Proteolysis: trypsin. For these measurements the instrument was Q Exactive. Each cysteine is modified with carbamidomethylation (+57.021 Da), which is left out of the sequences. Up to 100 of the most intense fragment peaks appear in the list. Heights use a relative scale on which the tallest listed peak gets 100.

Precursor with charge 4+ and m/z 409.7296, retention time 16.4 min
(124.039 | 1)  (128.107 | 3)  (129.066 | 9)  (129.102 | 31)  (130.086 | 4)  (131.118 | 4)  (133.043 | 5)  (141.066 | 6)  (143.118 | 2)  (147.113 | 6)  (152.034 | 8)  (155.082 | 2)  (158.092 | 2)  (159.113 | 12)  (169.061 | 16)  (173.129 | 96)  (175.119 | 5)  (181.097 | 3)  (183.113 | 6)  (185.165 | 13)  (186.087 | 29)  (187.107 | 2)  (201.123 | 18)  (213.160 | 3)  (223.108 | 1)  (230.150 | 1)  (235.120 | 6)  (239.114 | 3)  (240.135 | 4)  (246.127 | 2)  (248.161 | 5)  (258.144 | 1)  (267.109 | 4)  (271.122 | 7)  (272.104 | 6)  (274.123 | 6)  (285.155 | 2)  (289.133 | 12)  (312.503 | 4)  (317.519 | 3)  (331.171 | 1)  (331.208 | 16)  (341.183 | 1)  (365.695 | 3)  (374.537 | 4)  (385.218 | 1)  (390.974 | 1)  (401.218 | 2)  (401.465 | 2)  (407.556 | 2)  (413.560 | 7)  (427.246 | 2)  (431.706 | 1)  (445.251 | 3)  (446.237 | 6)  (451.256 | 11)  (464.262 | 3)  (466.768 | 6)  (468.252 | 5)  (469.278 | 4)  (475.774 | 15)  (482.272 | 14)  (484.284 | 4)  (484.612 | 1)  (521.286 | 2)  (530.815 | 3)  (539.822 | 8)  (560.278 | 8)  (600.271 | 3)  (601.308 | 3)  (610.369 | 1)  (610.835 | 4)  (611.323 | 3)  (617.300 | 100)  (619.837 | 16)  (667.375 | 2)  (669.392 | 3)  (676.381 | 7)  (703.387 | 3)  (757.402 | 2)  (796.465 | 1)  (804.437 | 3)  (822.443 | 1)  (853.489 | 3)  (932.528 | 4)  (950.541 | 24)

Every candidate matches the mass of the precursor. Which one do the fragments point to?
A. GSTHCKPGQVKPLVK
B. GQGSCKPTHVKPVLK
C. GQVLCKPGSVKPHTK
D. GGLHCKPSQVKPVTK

Option C, GQVLCKPGSVKPHTK. Matched ions (b and y): 2 for A, 3 for B, 19 for C and 2 for D.

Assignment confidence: 0.99
Peak assignments: 129.10: y1-18; 130.09: y1-17; 133.04: immonium C(cam); 147.11: y1; 158.09: a2; 169.06: b2-17; 186.09: b2; 230.15: y2-18; 248.16: y2; 285.16: b3; 317.52: y9^3+; 341.18: internal-PGSV; 385.22: y3; 413.56: y11^3+; 427.25: y8^2+; 451.26: y12^3+; 464.26: y4-18; 466.77: y9-18^2+; 469.28: internal-PGSVK; 475.77: y9^2+; 482.27: y4; 484.28: y13^3+; 530.82: y10-18^2+; 539.82: y10^2+; 610.37: y5; 610.84: y11-18^2+; 611.32: y11-17^2+; 619.84: y11^2+; 667.38: y12-18^2+; 676.38: y12^2+; 796.47: y7; 853.49: y8; 932.53: y9-18; 950.54: y9